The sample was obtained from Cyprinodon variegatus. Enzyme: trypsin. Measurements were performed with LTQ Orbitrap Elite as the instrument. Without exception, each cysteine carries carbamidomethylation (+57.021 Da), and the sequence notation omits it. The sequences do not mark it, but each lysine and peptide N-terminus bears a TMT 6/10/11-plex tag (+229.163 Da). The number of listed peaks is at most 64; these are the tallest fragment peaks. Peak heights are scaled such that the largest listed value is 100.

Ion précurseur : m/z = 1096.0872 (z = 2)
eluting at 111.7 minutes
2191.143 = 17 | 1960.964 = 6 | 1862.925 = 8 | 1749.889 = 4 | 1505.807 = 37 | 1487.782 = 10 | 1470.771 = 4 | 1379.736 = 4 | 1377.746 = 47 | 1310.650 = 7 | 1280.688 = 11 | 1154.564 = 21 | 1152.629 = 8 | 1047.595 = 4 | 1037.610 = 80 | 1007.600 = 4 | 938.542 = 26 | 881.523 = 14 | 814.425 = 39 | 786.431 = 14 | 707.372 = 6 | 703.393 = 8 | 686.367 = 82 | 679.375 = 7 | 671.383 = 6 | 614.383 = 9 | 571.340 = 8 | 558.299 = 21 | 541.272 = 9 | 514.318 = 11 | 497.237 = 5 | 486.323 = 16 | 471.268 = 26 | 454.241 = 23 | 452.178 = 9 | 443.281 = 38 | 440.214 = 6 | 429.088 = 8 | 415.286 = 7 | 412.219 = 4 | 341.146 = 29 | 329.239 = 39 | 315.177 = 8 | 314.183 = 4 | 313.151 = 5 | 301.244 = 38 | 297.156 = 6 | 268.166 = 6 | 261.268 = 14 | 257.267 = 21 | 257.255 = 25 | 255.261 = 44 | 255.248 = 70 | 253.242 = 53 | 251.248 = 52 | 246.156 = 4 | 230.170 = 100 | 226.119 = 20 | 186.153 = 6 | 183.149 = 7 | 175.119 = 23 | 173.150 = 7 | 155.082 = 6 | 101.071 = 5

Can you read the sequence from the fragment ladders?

A precursor at m/z 1096.0872 with charge 2+ means a neutral mass of 2190.160 Da.

y-ion ladder, read starting at the C-terminus, from H2O plus a proton (19.018):
y1 175.119: +156.101 = R
y2 246.156: +71.037 = A
y4 471.268: +225.112 = a gap, perhaps P + Q
y5 558.299: +87.031 = S
y6 671.383: +113.084 = L/I
y8 881.523: +210.140 = a gap, perhaps L/I + P
y9 938.542: +57.019 = G
y10 1037.610: +99.068 = V
y11 1152.629: +115.019 = D
y? 1280.688: +128.059 = a gap, perhaps Q, or A + G
y? 1377.746: +97.058 = P
y? 1505.807: +128.061 = Q
y? 1862.925: +357.118 = a gap that this step does not resolve
What remains between the final y ion and the whole peptide (MH+)? 328.24 = V with the terminal +229.16

b ions in order from the N-terminus, measured from a proton (1.007):
b1 329.239: +328.232 = V with the terminal +229.16
b2 443.281: +114.042 = N
b3 514.318: +71.037 = A
b4 571.340: +57.022 = G
b5 686.367: +115.027 = D
b6 814.425: +128.058 = Q
b? 1154.564: +340.139 = a gap that this step does not resolve
b? 1310.650: +156.086 = a gap, perhaps R, or G + V

These singly charged ions give only part of the sequence: VNAGDQP[128.059 Da]DVG[210.140 Da]LS[225.112 Da]AR. L is written for L/I.

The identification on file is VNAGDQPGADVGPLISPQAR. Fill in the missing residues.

128.059 = GA (calculated 128.059)
210.140 = PL (calculated 210.137)
225.112 = PQ (calculated 225.111)
The peptide's calculated mass is 2190.160 Da.

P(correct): 99%
Fragment annotation:
* 230.170 = tag ion
* 686.367 = b5
* 1037.610 = y10
* 1377.746 = y14
* 329.239 = b1
* 814.425 = b6
* 443.281 = b2
* 301.244 = a1
* 1505.807 = y15
* 341.146 = internal DQP
* 938.542 = y9
* 471.268 = y4
* 454.241 = y4-NH3
* 175.119 = y1
* 1154.564 = b10
* 558.299 = y5
* 226.119 = internal QP
* 486.323 = a3
* 786.431 = a6
* 881.523 = y8
* 514.318 = b3
* 1280.688 = y13
* 541.272 = y5-NH3
* 571.340 = b4
* 1862.925 = y19
* 1152.629 = y11
* 1310.650 = b12
* 415.286 = a2
* 297.156 = internal PQA
* 268.166 = internal GPL
* 671.383 = y6
* 440.214 = internal PGADV
* 155.082 = internal PG
* 101.071 = immonium Q
* 497.237 = internal PGADVG
* 313.151 = internal SPQ
* 246.156 = y2